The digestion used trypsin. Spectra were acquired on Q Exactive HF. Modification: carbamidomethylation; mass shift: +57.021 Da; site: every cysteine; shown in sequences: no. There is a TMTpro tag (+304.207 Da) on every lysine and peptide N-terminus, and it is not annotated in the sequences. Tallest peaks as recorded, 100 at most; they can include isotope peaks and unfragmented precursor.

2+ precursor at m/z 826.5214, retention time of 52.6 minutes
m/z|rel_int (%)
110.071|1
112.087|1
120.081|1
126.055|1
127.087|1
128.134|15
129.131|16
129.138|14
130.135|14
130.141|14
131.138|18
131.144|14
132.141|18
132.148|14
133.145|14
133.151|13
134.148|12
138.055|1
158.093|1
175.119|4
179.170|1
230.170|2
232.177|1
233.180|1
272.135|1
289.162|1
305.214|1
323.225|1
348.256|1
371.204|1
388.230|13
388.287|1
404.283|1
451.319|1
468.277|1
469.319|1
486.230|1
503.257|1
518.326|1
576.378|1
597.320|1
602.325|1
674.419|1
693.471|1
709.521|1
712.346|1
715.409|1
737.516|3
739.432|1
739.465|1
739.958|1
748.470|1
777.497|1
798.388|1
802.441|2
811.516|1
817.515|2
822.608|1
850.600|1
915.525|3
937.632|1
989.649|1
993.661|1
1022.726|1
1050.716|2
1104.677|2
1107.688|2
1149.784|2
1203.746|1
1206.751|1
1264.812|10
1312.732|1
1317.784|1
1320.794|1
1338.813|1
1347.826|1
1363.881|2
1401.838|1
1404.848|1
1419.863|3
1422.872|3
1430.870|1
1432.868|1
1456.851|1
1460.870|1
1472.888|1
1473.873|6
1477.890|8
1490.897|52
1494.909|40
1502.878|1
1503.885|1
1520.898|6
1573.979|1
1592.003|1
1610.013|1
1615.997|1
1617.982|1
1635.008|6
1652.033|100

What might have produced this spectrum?
KLSLVDVNR
Match probability: 99%

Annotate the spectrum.
immonium R-NH3 at 112.087 | tag reporter at 128.134 | tag reporter at 129.131 | tag reporter at 129.138 | tag reporter at 130.135 | tag reporter at 130.141 | tag reporter at 131.138 | tag reporter at 131.144 | tag reporter at 132.141 | tag reporter at 132.148 | tag reporter at 133.145 | tag reporter at 133.151 | tag reporter at 134.148 | y1-NH3 at 158.093 | y1 at 175.119 | y2-NH3 at 272.135 | y2 at 289.162 | whole tag at 305.214 | y3-NH3 at 371.204 | y3 at 388.230 | y4-NH3 at 486.230 | y4 at 503.257 | y5 at 602.325 | a1 at 709.521 | y6 at 715.409 | b1 at 737.516 | b8++ at 739.465 | y7 at 802.441 | parent-H2O++ at 817.515 | a2 at 822.608 | b2 at 850.600 | y8 at 915.525 | b3 at 937.632 | a4 at 1022.726 | b4 at 1050.716 | b5 at 1149.784 | b6 at 1264.812 | b7 at 1363.881 | parent at 1652.033

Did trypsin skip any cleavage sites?
Yes, 1: after K1.

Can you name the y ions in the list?
y1, y2, y3, y4, y5, y6, y7 and y8.

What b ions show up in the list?
b1, b2, b3, b4, b5, b6, b7 and b8.